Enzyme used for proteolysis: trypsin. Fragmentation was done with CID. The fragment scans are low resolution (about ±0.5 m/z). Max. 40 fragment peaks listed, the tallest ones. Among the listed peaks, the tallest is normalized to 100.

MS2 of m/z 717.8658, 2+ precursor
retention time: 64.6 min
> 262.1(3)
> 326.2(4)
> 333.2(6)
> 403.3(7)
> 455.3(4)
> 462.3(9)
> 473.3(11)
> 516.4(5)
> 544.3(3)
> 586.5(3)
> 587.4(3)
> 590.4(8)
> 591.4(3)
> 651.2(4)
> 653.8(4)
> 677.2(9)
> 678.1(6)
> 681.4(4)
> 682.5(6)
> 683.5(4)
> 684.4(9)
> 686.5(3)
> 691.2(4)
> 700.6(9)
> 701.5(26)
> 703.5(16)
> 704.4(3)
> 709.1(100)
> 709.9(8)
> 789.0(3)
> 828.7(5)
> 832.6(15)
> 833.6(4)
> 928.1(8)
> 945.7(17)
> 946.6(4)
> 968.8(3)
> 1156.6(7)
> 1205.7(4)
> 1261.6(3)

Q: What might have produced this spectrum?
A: QTLM(+15.99)LELQEASR (almost certain, 99%)

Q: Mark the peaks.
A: 262.1: y2 | 333.2: y3 | 462.3: y4 | 590.4: y5 | 703.5: y6 | 832.6: y7 | 945.7: y8 | 1205.7: y10 | 686.5: y6-NH3 | 326.2: b3-NH3 | 473.3: b4-NH3 | 586.5: b5-NH3 | 828.7: b7-NH3 | 1156.6: b10-NH3 | 709.1: precursor-H2O^2 | 591.4: y5 M+1 | 704.4: y6 M+1 | 833.6: y7 M+1 | 946.6: y8 M+1

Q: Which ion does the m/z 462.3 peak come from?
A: Assignment for m/z 462.3: y4, i.e. the last 4 residues (EASR), charge 1+.

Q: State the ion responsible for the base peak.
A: The ion at m/z 709.1 is precursor-H2O^2, corresponding to the whole peptide after loss of water.